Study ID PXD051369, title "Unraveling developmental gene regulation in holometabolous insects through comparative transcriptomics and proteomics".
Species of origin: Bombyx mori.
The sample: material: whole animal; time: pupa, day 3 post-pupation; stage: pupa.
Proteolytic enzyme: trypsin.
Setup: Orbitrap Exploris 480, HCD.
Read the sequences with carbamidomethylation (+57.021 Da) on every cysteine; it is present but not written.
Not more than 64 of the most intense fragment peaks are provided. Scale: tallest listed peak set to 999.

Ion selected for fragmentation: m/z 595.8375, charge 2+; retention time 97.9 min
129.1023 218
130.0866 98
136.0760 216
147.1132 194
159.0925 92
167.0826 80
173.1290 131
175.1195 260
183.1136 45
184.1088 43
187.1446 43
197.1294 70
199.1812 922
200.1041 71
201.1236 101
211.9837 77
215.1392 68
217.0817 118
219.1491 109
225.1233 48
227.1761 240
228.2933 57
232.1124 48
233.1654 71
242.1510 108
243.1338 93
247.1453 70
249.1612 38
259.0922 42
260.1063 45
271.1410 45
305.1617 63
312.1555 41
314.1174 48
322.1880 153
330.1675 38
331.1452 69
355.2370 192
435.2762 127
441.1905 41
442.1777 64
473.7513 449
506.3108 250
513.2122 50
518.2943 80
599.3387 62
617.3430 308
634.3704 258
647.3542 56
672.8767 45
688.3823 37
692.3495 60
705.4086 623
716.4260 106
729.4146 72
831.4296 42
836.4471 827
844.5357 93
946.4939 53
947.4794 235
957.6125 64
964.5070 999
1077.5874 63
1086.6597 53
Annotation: 175.1195 (y1), 322.1880 (y2), 435.2762 (y3), 506.3108 (y4), 634.3704 (y5), 705.4086 (y6), 836.4471 (y7), 964.5070 (y8), 1077.5874 (y9), 227.1761 (b2), 355.2370 (b3), 305.1617 (y2-NH3), 617.3430 (y5-NH3), 688.3823 (y6-NH3), 947.4794 (y8-NH3), 199.1812 (a2), 200.1041 (int(AQ)), 232.1124 (int(QM-CO)), 242.1510 (int(IQ)), 260.1063 (int(QM)), 271.1410 (int(AQA)), 331.1452 (int(QMA))
Rank 1: LIQMAQALFR
Assignment confidence: 0.99
Mass error: -3.1 ppm
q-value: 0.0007
Protein match: Leucine-rich PPR motif-containing protein, mitochondrial (A0A8R2AKA1)
Taxon: Bombyx mori
Measured neutral mass: 1189.660 Da
Order not shown by the fragments: none
Likely co-fragmented peptide: ISELEEELKVVGNSLK/3 at m/z 596.33, with 147.1132 (y1), 201.1236 (b2), 330.1675 (b3), 518.2943 (y5), 957.6125 (y9), 1086.6597 (y10)